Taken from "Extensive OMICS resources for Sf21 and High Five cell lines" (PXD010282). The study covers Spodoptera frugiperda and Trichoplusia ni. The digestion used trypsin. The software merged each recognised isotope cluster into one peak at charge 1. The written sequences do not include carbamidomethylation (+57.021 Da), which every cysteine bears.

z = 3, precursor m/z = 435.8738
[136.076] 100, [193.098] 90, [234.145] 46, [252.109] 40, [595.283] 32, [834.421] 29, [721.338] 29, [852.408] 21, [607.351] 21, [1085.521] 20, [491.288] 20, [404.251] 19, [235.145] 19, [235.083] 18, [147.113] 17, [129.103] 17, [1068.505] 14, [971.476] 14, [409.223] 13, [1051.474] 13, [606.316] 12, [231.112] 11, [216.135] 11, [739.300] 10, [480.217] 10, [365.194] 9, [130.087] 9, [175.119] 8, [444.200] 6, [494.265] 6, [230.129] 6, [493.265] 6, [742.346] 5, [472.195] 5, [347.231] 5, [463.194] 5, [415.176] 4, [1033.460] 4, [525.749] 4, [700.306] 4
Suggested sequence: GYNHIDDSGISK, probability 99%
Chemical formula: C55H84N16O21; Theoretical neutral mass: 1304.5997 Da; Error: -0.1 ppm; Intensity explained: 73%; Bond coverage: 10 of 11; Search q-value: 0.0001; Observed mass: 1304.600 Da
Labelled peaks:
147.113: y1
234.145: y2
347.231: y3
404.251: y4
491.288: y5
606.316: y6
721.338: y7
834.421: y8
971.476: y9
1085.521: y10
472.195: b4
700.306: b6
129.103: y1-H2O
130.087: y1-NH3
216.135: y2-H2O
1068.505: y10-NH3
193.098: a2
444.200: a4
252.109: internal-NH
365.194: internal-NHI
415.176: internal-YNH
480.217: internal-NHID
136.076: immonium Y